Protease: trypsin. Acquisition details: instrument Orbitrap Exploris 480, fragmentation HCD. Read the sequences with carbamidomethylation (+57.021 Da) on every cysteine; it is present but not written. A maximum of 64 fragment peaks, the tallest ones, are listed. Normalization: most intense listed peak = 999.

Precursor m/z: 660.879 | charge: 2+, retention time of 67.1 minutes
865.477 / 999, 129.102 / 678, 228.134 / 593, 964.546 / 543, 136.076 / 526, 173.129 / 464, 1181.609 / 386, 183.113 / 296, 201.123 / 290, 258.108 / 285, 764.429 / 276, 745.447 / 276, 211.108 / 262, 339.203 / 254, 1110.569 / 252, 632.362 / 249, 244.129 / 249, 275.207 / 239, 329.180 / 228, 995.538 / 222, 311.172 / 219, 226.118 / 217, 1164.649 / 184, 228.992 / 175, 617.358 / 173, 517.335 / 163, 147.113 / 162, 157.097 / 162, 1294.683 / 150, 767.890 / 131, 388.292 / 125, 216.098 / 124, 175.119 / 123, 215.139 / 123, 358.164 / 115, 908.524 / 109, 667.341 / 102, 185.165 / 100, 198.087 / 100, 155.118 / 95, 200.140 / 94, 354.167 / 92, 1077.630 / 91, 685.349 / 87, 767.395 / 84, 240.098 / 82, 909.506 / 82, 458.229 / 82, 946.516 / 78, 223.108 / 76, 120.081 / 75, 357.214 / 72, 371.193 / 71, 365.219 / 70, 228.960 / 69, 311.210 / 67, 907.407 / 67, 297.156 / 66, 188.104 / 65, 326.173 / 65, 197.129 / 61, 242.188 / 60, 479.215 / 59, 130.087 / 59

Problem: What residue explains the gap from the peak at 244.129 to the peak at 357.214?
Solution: A difference of 113.085 is observed; it matches leucine or isoleucine (L/I), residue mass 113.084.

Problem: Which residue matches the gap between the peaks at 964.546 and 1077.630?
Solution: The distance between the peaks is 113.084, which fits the residue mass of leucine or isoleucine (L/I), 113.084.

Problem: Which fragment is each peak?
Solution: 175.119 (y1 +R), 617.358 (y5), 764.429 (y6 +F), 865.477 (y7 +T), 964.546 (y8 +V), 1077.630 (y9 +L), 632.362 (y11^2+ +VS), 157.097 (b2 +GV), 244.129 (b3 +S), 357.214 (b4 +L), 226.118 (b3-H2O), 339.203 (b4-H2O), 129.102 (a2), 479.215 (internal TFTE), 120.081 (imm F)

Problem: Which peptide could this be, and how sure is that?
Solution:
- GVSLVTFTEIVR, probability 99%

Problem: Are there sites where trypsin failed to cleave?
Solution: No.

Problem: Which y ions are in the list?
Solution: y1, y5, y6, y7, y8, y9 and y11.

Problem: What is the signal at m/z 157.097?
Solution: mz=157.097; ion=b2; description=the first 2 residues (GV), charge 1+

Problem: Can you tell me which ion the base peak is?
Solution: Assignment for m/z 865.477: y7, i.e. the last 7 residues (TFTEIVR), charge 1+.